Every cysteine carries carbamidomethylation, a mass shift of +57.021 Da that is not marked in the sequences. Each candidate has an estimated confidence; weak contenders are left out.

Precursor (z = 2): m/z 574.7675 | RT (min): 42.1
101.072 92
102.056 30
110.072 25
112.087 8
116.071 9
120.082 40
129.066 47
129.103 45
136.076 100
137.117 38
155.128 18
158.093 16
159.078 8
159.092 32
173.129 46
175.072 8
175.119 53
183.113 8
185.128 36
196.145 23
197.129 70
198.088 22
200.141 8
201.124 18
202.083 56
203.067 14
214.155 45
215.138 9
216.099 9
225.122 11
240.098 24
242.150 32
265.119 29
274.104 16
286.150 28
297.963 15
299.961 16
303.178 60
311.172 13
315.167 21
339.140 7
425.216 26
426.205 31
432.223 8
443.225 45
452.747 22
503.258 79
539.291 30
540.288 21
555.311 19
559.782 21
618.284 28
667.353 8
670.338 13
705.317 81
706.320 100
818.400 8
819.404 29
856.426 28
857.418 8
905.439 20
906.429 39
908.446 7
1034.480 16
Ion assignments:
  185.128 y1+ +R[Label:13C(6)15N(4)]
  555.311 y5+
  670.338 y6+ +D
  856.426 y7+ +W
  265.119 a2+
  102.056 immonium E
  136.076 immonium Y
  159.092 immonium W
Sequence: YEWDVAEAR[Label:13C(6)15N(4)]
Match confidence: 0.70
Competing matches: anything else (prob. 0.30)
Neutral mass: 1147.520 Da

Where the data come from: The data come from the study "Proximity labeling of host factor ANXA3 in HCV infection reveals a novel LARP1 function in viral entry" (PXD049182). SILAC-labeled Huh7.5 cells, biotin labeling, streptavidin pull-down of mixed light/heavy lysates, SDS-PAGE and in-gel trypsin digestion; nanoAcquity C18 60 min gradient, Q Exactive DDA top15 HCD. Experimental condition: organism: Homo sapiens; hepatitis C virus; strain: Huh7.5; material: cell lysate streptavidin pull-down; extract: biotinylated proteins, streptavidin enrichment, in-gel trypsin digest. Proteins were subjected to digestion with trypsin. Spectra were recorded on Q Exactive using HCD fragmentation.